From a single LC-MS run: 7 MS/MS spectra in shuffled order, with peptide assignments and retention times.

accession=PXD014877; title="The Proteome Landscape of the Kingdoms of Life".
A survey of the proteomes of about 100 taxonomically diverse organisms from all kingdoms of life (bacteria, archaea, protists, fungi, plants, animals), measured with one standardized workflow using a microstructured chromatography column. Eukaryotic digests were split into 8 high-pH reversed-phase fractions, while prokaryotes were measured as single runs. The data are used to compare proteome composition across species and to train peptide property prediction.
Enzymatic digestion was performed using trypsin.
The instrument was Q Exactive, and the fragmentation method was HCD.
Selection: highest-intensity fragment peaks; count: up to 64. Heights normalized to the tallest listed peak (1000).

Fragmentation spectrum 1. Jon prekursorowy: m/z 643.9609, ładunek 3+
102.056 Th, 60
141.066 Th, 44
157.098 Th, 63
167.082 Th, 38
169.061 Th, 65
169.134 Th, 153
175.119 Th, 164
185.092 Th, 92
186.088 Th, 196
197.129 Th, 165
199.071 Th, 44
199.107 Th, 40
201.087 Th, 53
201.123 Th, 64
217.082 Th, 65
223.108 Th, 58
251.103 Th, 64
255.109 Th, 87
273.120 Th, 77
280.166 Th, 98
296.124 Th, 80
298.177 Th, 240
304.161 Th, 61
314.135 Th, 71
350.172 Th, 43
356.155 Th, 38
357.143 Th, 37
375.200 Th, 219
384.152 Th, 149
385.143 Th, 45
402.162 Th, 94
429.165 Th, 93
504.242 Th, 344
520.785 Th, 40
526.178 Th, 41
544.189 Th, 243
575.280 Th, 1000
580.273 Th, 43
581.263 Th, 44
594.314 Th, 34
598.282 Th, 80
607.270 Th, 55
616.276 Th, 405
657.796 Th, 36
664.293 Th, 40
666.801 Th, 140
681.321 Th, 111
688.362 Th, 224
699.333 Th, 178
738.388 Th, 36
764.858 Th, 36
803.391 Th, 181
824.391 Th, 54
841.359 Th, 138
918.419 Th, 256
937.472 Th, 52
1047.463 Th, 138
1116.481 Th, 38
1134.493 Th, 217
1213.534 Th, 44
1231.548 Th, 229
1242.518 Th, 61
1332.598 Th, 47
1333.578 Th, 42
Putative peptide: ANSEPVTPSEDDIAEAER 99%
Peak identities:
y1 +R 175.12
y2 +E 304.16
y3 +A 375.20
y4 +E 504.24
y5 +A 575.28
y6 +I 688.36
y7 +D 803.39
y8 +D 918.42
y9 +E 1047.46
y10 +S 1134.49
y11 +P 1231.55
y11 2+ 616.28
y12 +T 1332.60
y12 2+ 666.80
y14 2+ +PV 764.86
b2 +AN 186.09
b3 +S 273.12
b4 +E 402.16
b6 +PV 598.28
b7 +T 699.33
b12 1242.52
y10-H2O 1116.48
y11-H2O 1213.53
y11-H2O 2+ 607.27
y12-H2O 2+ 657.80
b2-NH3 169.06
b3-H2O 255.11
b4-H2O 384.15
b6-H2O 580.27
b6-NH3 581.26
b7-H2O 681.32
int. PS-CO 157.10
int. PS-H2O 167.08
int. PV-CO 169.13
int. PS 185.09
int. PV 197.13
int. SE-H2O 199.07
int. TP 199.11
int. AE 201.09
int. VT 201.12
int. SE 217.08
int. PVT-H2O 280.17
int. SEP-H2O 296.12
int. PVT 298.18
int. SEP 314.14
int. PSED 429.17
int. PSEDD 544.19
imm(E) 102.06
RT (min): 81.1

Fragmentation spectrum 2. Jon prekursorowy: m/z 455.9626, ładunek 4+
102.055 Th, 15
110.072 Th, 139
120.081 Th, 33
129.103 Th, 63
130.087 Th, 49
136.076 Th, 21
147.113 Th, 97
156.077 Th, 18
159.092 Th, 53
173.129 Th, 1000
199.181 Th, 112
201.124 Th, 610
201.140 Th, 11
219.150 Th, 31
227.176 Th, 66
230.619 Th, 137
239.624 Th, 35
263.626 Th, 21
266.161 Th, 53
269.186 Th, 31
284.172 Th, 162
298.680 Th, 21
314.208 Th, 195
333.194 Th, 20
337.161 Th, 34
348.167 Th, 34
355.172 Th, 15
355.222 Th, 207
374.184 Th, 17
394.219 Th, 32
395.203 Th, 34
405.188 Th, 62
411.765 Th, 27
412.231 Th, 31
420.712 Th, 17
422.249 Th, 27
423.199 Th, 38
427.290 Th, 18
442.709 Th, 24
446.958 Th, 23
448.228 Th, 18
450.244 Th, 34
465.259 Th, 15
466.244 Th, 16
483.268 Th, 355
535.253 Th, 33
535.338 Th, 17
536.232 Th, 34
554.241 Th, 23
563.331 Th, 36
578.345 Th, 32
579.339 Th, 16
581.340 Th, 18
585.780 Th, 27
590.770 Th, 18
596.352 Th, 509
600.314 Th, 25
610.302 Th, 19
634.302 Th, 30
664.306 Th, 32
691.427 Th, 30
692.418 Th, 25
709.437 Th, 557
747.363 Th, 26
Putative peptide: EVHGMPTANHHNYWK 99%
Peak identities:
y1 +K 147.11
y2 +W 333.19
y4 +NY 610.30
y5 +H 747.36
y5 2+ 374.18
y6 2+ +H 442.71
y8 2+ +AN 535.25
y9 2+ +T 585.78
y10 2+ +P 634.30
b4 423.20
b5 +M 554.24
y1-H2O 129.10
y1-NH3 130.09
b3-H2O 348.17
b4-H2O 405.19
b5-H2O 536.23
a1 102.06
a2 201.12
a4 395.20
imm(H) 110.07
imm(Y) 136.08
imm(W) 159.09
RT (min): 55.3

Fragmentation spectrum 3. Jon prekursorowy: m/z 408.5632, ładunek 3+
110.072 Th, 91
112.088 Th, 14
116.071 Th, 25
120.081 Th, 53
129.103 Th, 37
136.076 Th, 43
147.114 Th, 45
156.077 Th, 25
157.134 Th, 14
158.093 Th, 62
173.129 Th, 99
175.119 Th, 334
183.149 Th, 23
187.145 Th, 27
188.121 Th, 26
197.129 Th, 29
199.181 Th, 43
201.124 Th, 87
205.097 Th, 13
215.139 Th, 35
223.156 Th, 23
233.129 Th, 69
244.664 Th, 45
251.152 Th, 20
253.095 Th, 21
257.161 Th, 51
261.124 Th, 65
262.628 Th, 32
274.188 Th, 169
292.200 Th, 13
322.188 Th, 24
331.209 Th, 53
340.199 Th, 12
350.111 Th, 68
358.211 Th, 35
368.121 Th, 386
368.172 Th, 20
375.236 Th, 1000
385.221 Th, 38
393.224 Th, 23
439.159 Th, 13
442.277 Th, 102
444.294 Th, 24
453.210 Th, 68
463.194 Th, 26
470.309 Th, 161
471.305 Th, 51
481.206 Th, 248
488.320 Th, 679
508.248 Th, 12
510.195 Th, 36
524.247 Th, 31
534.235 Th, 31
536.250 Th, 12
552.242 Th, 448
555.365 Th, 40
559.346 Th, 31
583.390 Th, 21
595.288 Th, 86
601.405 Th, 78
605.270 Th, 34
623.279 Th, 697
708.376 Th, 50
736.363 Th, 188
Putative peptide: DDHIAALLTVR 99%
Peak identities:
y1 +R 175.12
y2 +V 274.19
y3 +T 375.24
y3 2+ 188.12
y4 +L 488.32
y4 2+ 244.66
y5 +L 601.41
b3 +DDH 368.12
b4 +I 481.21
b5 +A 552.24
b6 +A 623.28
b7 +L 736.36
y1-NH3 158.09
y2-NH3 257.16
y3-NH3 358.21
y4-H2O 470.31
y5-H2O 583.39
y5-H2O 2+ 292.20
b3-H2O 350.11
b4-H2O 463.19
b5-H2O 534.24
b6-H2O 605.27
a4 453.21
a5 524.25
a6 595.29
int. TV-CO 173.13
int. LT-CO 187.15
int. LT-H2O 197.13
int. TV 201.12
int. LT 215.14
int. HI-CO 223.16
int. HI 251.15
int. DH 253.10
int. HIA 322.19
int. HIAA 393.22
imm(H) 110.07
imm(R-NH3) 112.09
RT (min): 123.0

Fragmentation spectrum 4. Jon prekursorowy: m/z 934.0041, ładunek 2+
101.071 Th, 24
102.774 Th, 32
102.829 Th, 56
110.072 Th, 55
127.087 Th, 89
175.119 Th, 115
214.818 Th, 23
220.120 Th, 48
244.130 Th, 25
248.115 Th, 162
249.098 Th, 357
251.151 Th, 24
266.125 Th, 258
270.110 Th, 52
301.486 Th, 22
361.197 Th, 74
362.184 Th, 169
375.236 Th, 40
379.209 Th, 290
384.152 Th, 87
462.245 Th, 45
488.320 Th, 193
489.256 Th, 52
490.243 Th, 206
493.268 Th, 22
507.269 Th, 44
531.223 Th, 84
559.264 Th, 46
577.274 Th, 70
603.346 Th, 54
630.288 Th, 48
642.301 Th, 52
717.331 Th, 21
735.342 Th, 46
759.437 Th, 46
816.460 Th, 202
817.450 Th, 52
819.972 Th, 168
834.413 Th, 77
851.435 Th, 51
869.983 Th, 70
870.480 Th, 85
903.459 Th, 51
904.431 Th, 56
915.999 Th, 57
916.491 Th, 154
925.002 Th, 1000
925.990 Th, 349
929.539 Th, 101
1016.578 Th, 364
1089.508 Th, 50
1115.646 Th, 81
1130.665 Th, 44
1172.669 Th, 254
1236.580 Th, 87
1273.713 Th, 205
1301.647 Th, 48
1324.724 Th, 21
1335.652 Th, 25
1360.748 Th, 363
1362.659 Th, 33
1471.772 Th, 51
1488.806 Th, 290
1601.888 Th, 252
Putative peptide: QHLQSTGVSLGGVDLTVR 99%
Peak identities:
y1 +R 175.12
y3 +TV 375.24
y4 +L 488.32
y5 +D 603.35
y7 +GV 759.44
y8 +G 816.46
y9 +L 929.54
y10 +S 1016.58
y11 +V 1115.65
y12 +G 1172.67
y13 +T 1273.71
y14 +S 1360.75
y15 +Q 1488.81
y16 +L 1601.89
y17 2+ +H 869.98
b2 +QH 266.13
b3 +L 379.21
b4 +Q 507.27
b8 851.44
y15-NH3 1471.77
b2-H2O 248.12
b2-NH3 249.10
b3-H2O 361.20
b3-NH3 362.18
b4-H2O 489.26
b4-NH3 490.24
b5-NH3 577.27
b7-NH3 735.34
b8-NH3 834.41
b14-NH3 1362.66
a1 101.07
parent-H2O 2+ 925.00
int. GVS 244.13
int. HL 251.15
imm(H) 110.07
y17 2+ iso1 870.48
RT (min): 122.4

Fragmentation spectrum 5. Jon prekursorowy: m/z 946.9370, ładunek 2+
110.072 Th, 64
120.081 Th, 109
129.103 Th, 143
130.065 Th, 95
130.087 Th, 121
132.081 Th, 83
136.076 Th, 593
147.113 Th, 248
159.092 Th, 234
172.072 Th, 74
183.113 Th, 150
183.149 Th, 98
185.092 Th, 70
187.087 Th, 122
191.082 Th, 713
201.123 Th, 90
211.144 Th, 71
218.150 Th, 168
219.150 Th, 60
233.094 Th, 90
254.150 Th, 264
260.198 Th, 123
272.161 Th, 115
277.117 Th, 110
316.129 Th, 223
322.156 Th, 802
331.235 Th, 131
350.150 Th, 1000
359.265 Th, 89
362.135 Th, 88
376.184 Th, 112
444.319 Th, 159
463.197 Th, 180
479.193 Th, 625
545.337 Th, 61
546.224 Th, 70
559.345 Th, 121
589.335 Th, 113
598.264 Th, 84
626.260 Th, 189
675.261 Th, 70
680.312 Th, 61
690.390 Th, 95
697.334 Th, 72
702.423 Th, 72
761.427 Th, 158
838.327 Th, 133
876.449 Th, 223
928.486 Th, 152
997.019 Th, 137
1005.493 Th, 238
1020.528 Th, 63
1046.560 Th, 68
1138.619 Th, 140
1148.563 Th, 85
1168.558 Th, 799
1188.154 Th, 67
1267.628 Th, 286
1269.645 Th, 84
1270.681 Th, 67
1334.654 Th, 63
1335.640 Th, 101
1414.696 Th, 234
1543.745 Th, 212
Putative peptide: YWEFVYEDAMDLIAK 90%
Peak identities:
y1 +K 147.11
y2 +A 218.15
y3 +I 331.24
y4 +L 444.32
y5 +D 559.35
y6 +M 690.39
y7 +A 761.43
y8 +D 876.45
y9 +E 1005.49
y10 +Y 1168.56
y11 +V 1267.63
y12 +F 1414.70
y13 +E 1543.75
b2 +YW 350.15
b3 +E 479.19
b4 +F 626.26
y1-H2O 129.10
y1-NH3 130.09
y2-NH3 201.12
a2 322.16
a4 598.26
int. EF 277.12
int. WE 316.13
int. WEF 463.20
imm(F) 120.08
imm(Y) 136.08
imm(W) 159.09
RT (min): 175.0

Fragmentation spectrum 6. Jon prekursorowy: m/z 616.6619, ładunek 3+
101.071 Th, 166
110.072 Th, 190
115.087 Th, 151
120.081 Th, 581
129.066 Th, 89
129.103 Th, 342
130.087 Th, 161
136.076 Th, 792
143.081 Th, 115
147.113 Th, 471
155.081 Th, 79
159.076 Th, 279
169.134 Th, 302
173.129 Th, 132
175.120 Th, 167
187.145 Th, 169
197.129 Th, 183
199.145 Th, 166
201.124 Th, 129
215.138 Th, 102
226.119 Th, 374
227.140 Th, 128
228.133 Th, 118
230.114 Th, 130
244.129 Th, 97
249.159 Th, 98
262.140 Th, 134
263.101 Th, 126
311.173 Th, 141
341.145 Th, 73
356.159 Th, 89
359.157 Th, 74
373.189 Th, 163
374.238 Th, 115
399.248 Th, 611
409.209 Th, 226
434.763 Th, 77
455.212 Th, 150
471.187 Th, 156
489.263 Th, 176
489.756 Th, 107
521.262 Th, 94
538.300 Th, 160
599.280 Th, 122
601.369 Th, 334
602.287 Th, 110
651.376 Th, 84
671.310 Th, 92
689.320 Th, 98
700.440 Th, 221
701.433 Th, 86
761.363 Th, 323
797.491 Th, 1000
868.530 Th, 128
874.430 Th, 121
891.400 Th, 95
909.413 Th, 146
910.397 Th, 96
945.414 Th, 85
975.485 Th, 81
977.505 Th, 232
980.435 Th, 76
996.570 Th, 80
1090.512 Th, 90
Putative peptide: TGAPQFSYGAAPVNLNIK 99%
Peak identities:
y1 +K 147.11
y3 +NI 374.24
y5 +NL 601.37
y6 +V 700.44
y7 +P 797.49
y7 2+ 399.25
y8 +A 868.53
y8 2+ 434.76
y10 +GA 996.57
b2 +TG 159.08
b3 +A 230.11
b6 +PQF 602.29
b7 +S 689.32
b9 +YG 909.41
b10 +A 980.44
y1-H2O 129.10
y1-NH3 130.09
b7-H2O 671.31
b9-H2O 891.40
int. AA-CO 115.09
int. GA 129.07
int. AA 143.08
int. PV-CO 169.13
int. PV 197.13
int. PQ 226.12
int. NL 228.13
int. PVN 311.17
int. PQF 373.19
int. PVNLN 538.30
imm(Q) 101.07
imm(F) 120.08
imm(Y) 136.08
RT (min): 141.0

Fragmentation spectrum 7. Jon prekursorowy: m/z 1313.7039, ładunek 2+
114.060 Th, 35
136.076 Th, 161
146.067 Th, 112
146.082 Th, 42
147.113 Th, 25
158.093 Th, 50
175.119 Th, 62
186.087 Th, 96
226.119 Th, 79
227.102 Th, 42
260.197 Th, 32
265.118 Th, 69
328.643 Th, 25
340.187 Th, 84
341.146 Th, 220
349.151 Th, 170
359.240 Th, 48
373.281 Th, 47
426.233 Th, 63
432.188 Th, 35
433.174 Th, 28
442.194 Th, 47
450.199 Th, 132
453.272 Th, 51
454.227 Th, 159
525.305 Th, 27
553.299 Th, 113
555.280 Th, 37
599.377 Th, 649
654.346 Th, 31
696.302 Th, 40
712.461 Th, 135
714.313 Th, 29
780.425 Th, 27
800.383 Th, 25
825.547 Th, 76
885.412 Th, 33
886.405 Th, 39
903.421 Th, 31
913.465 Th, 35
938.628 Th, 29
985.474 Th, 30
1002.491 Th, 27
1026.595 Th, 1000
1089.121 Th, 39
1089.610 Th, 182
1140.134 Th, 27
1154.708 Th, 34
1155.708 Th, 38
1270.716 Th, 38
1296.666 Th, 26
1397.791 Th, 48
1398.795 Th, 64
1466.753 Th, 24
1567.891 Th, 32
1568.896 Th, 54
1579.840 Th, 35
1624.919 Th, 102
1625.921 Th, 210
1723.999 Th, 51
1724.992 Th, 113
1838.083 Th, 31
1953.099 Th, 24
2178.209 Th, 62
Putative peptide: NAYTPQDIVGGIQDSEILLPELLK 99%
Peak identities:
y1 +K 147.11
y2 +L 260.20
y3 +L 373.28
y5 +PE 599.38
y6 +L 712.46
y7 +L 825.55
y8 +I 938.63
y10 +SE 1154.71
y12 +QD 1397.79
y14 +GI 1567.89
y15 +G 1624.92
y16 +V 1724.00
b2 +NA 186.09
b3 +Y 349.15
b4 +T 450.20
b8 903.42
b9 +V 1002.49
b4-H2O 432.19
b4-NH3 433.17
b8-H2O 885.41
a2 158.09
int. LPE 340.19
int. PQD 341.15
int. TPQD 442.19
int. LLPE 453.27
int. PQDI 454.23
int. PQDIV 553.30
imm(Y) 136.08
y10 iso1 1155.71
y12 iso1 1398.80
y14 iso1 1568.90
RT (min): 175.1